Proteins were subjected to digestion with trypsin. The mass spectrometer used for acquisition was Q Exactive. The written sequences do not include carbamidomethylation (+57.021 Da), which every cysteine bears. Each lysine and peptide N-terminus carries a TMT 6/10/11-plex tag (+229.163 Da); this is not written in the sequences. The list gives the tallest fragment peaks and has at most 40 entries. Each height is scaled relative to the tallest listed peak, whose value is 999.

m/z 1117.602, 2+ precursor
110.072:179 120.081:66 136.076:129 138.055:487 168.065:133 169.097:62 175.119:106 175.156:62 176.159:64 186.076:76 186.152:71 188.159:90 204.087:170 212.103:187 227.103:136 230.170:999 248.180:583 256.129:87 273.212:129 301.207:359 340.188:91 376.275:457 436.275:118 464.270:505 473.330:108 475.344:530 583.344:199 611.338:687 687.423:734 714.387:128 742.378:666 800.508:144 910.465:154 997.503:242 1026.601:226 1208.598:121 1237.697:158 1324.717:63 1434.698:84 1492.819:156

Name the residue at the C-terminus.
Lysine, i.e. K.

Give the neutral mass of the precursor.
Mass (neutral) 2233.189 Da, computed as (m/z − 1.00728) × 2.

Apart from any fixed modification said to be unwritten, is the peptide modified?
Nope.

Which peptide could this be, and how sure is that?
AYFMPASPNPELPDVK
Conf.: 0.99

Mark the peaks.
120.081 = imm. F; 136.076 = imm. Y; 169.097 = int. PA; 212.103 = int. PN; 227.103 = int. PE; 230.170 = cleaved tag; 256.129 = int. PAS; 273.212 = a1; 301.207 = b1; 340.188 = int. PEL; 376.275 = y1; 436.275 = a2; 464.270 = b2; 475.344 = y2; 583.344 = a3; 611.338 = b3; 687.423 = y4; 714.387 = a4; 742.378 = b4; 800.508 = y5; 910.465 = b6; 997.503 = b7; 1026.601 = y7; 1208.598 = b9; 1237.697 = y9; 1434.698 = b11; 1492.819 = y12